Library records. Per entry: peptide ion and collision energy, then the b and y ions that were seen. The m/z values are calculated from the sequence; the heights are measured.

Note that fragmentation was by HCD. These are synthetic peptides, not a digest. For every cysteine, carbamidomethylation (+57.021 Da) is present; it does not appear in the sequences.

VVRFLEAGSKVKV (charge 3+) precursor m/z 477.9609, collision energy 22
[
118.086	14.6 y(1)
199.144	3.4 b(2)
237.176	0.6 y(4)++
246.181	4.1 y(2)
280.692	2.9 y(5)++
308.202	5.4 b(5)++
309.203	10.5 y(6)++
344.721	100.0 y(7)++
355.245	1.9 b(3)
372.724	21.7 b(6)++
408.242	10.7 b(7)++
409.243	7.5 y(8)++
436.753	3.8 b(8)++
473.345	2.4 y(4)
480.269	1.3 b(9)++
502.314	2.3 b(4)
539.319	1.3 y(10)++
544.317	3.5 b(10)++
560.377	6.2 y(5)
593.851	10.4 b(11)++
615.398	10.1 b(5)
617.398	27.6 y(6)
657.898	33.7 b(12)++
666.904	75.4 y(12)++
688.435	16.1 y(7)
744.440	37.8 b(6)
815.477	3.3 b(7)
817.478	4.4 y(8)
959.531	1.1 b(9)
]

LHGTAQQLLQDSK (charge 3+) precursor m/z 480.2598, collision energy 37
[
147.113	77.3 y(1)
234.145	58.2 y(2)
251.150	84.0 b(2)
349.172	71.6 y(3)
409.219	23.0 b(4)
477.230	30.5 y(4)
480.257	100.0 b(5)
480.261	100.0 y(8)++
590.314	88.6 y(5)
608.315	42.6 b(6)
736.374	37.1 b(7)
]

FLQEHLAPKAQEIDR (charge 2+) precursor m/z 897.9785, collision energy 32
[
175.119	24.6 y(1)
261.160	6.3 b(2)
290.146	1.6 y(2)
389.218	9.8 b(3)
403.230	6.3 y(3)
518.261	7.9 b(4)
532.273	2.6 y(4)
570.822	1.0 y(10)++
639.352	24.1 y(11)++
655.320	31.9 b(5)
660.331	3.7 y(5)
703.873	10.5 y(12)++
731.368	7.6 y(6)
767.902	11.8 y(13)++
768.404	52.7 b(6)
824.444	6.4 y(14)++
839.441	35.8 b(7)
859.463	3.0 y(7)
956.516	100.0 y(8)
1027.553	77.3 y(9)
1140.637	36.0 y(10)
1277.696	17.1 y(11)
1406.739	6.1 y(12)
1620.838	2.7 b(14)
]

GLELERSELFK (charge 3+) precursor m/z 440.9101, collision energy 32
[
147.113	48.0 y(1)
171.113	28.1 b(2)
204.136	0.5 y(3)++
294.181	32.8 y(2)
300.155	3.5 b(3)
390.224	5.6 y(6)++
407.265	8.2 y(3)
454.745	11.1 y(7)++
511.287	42.6 y(8)++
536.308	1.6 y(4)
575.809	100.0 y(9)++
623.340	3.2 y(5)
632.351	1.5 y(10)++
779.441	2.3 y(6)
908.484	4.8 y(7)
914.458	0.5 b(8)
]

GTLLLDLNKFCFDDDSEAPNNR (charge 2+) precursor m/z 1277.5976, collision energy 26
[
175.119	13.6 y(1)
385.245	31.2 b(4)
498.329	17.3 b(5)
500.258	100.0 y(4)
571.295	74.1 y(5)
613.356	26.5 b(6)
726.440	16.6 b(7)
787.369	95.9 y(7)
840.483	10.1 b(8)
902.396	62.9 y(8)
914.881	7.2 y(15)++
968.578	13.9 b(9)
971.423	72.6 y(16)++
1017.423	44.6 y(9)
1028.937	28.4 y(17)++
1085.479	21.0 y(18)++
1115.646	44.2 b(10)
1132.450	21.6 y(10)
1142.021	24.3 y(19)++
1198.563	20.5 y(20)++
1249.087	8.7 y(21)++
1275.677	11.2 b(11)
1279.519	27.3 y(11)
1422.745	11.2 b(12)
1439.549	50.2 y(12)
1537.772	29.7 b(13)
1586.618	67.6 y(13)
1652.799	26.5 b(14)
1714.713	24.2 y(14)
1767.826	46.9 b(15)
1828.755	25.4 y(15)
1941.840	7.4 y(16)
1983.900	10.5 b(17)
]

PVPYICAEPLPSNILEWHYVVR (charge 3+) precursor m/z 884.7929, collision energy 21
[
175.119	7.5 y(1)
197.128	69.4 b(2)
274.187	4.2 y(2)
294.181	8.6 b(3)
337.193	4.6 y(5)++
373.256	5.1 y(3)
430.232	8.5 y(6)++
457.245	16.7 b(4)
494.754	3.7 y(7)++
536.319	9.8 y(4)
551.296	6.8 y(8)++
570.329	40.6 b(5)
664.859	3.6 y(10)++
673.378	8.9 y(5)
730.359	12.0 b(6)
756.902	35.7 y(12)++
801.396	10.4 b(7)
859.457	10.7 y(6)
861.970	100.0 y(14)++
926.491	30.5 y(15)++
930.439	22.8 b(8)
962.010	29.8 y(16)++
988.500	12.7 y(7)
1042.025	73.5 y(17)++
1098.567	32.3 y(18)++
1101.584	10.7 y(8)
1140.562	18.3 b(19)++
1140.576	18.3 b(10)
1180.099	6.3 y(19)++
1228.625	84.5 y(20)++
1512.796	6.6 y(12)
]

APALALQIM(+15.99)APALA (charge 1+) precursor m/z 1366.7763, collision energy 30
[
169.097	13.5 b(2)
240.134	19.8 b(3)
353.218	79.2 b(4)
371.229	29.2 y(4)
424.255	50.0 b(5)
442.266	15.2 y(5)
537.340	56.1 b(6)
665.398	100.0 b(7)
778.482	56.5 b(8)
925.518	62.9 b(9)
996.555	36.6 b(10)
]